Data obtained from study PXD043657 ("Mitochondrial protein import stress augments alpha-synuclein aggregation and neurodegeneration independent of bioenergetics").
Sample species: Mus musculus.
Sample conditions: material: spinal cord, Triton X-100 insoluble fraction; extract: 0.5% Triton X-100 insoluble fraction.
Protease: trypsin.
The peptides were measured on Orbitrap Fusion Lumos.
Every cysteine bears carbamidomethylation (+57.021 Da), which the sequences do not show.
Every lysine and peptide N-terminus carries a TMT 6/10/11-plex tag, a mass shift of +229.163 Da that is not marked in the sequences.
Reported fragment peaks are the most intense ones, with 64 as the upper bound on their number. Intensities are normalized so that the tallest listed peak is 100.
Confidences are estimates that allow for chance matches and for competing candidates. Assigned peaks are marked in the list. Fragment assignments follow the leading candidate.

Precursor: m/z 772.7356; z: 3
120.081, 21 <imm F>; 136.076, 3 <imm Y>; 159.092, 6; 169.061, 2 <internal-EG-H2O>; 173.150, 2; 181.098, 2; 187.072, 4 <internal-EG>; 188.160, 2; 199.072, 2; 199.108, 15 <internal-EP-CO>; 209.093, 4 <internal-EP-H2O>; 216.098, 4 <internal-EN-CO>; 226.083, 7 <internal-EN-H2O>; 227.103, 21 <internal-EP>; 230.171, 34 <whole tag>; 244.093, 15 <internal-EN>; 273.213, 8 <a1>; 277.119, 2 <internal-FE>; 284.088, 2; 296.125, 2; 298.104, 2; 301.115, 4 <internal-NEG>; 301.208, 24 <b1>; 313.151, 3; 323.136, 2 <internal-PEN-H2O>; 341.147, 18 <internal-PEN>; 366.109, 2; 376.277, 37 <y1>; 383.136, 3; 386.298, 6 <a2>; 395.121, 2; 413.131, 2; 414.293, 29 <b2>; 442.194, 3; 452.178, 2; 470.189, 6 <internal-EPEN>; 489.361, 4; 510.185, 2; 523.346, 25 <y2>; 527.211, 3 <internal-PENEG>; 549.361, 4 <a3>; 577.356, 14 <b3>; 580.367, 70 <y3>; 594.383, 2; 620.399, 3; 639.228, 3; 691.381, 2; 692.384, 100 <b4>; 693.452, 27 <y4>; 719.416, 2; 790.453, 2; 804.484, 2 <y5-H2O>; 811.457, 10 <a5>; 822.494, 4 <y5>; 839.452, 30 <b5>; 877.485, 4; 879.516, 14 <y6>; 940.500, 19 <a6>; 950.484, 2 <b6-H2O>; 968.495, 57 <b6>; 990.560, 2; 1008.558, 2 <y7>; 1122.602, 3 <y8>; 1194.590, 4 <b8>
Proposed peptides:
- ALYDFEPENEGELGFK (99%)
Modifications: only the fixed ones | Theoretical neutral mass: 2315.1727 Da | Precursor error: +5.3 ppm | From protein: Endophilin-A1 (Sh3gl2, Q62420) | Protein's organism: Mus musculus | Stretches of unproven order: P7-E8